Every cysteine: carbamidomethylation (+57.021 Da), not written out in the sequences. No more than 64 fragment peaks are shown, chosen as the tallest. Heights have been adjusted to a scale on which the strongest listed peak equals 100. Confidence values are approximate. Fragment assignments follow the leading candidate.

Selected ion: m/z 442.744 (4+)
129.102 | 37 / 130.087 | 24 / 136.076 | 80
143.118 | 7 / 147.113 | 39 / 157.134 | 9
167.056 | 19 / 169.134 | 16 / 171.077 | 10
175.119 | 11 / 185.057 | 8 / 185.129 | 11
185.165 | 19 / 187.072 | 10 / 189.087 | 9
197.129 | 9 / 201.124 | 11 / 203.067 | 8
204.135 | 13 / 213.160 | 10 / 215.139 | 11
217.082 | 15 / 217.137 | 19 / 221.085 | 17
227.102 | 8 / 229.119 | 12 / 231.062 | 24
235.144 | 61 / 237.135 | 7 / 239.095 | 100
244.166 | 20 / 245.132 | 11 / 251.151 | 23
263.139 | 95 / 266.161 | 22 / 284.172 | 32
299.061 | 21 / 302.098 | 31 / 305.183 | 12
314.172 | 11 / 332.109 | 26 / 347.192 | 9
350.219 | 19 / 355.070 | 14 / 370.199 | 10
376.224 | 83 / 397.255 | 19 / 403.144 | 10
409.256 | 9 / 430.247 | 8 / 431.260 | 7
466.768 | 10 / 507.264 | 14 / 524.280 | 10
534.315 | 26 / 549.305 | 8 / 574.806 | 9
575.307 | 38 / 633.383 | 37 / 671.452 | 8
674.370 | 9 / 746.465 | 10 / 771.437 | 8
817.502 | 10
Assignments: 129.102: y1-H2O, 130.087: y1-NH3, 136.076: imm. Y, 147.113: y1, 157.134: int. AI-CO, 185.129: int. AI, 185.165: int. VL-CO, 187.072: int. DA, 189.087: int. TD-CO, 197.129: int. IT-H2O, 203.067: int. DD-CO, 213.160: int. VL, 215.139: int. IT, 217.082: int. TD, 231.062: int. DD, 235.144: a2, 237.135: int. VH, 245.132: b2-H2O, 251.151: int. HL, 263.139: b2, 266.161: y2-H2O, 284.172: y2, 302.098: int. DDA, 332.109: int. TDD, 350.219: int. IVH, 376.224: b3, 397.255: y3, 403.144: int. TDDA, 409.256: y7^2+, 466.768: y8^2+, 507.264: b4, 524.280: y9^2+, 534.315: y4, 574.806: y10^2+, 633.383: y5, 746.465: y6, 817.502: y7
Possible identities:
1. YVLMITDDAIVHLHK (prob. 0.99)
Modifications: none
Matched intensity: 67%
Order not fixed by the main ion series: Y1-V2

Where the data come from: Digestion protease: trypsin. The technique used to fragment the peptides was HCD.